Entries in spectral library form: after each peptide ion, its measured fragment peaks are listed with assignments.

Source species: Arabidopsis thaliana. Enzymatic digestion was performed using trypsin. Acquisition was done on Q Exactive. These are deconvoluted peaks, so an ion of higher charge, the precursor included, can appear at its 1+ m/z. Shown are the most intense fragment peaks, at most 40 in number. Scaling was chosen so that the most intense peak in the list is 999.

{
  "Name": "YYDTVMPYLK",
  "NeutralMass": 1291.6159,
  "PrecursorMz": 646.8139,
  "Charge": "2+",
  "moz": [131.45, 136.08, 138.16, 169.70, 175.91, 179.81, 186.72, 188.45, 204.50, 235.11, 242.70, 260.20, 261.75, 271.84, 298.44, 299.14, 316.15, 364.15, 410.88, 418.96, 442.16, 486.19, 520.31, 623.06, 633.34, 651.35, 702.39, 745.00, 753.16, 816.44, 851.47, 897.76, 921.76, 948.48, 966.50, 981.52, 1027.04, 1219.13, 1303.00],
  "rel_int": [39, 833, 42, 39, 43, 43, 45, 41, 46, 91, 57, 70, 58, 54, 53, 999, 59, 66, 60, 67, 69, 71, 572, 69, 64, 173, 788, 64, 67, 135, 125, 77, 73, 121, 557, 75, 73, 71, 77],
  "assignment": ["", "Imm-Y", "", "", "", "", "", "", "", "", "", "y(2)", "", "", "", "a(2)", "internal DTV", "", "", "", "b(3)", "", "y(4)", "", "", "y(5)", "", "", "", "", "y(7)", "", "", "y(8)-18", "y(8)", "", "", "", ""]
}
ID confidence: confident, 99%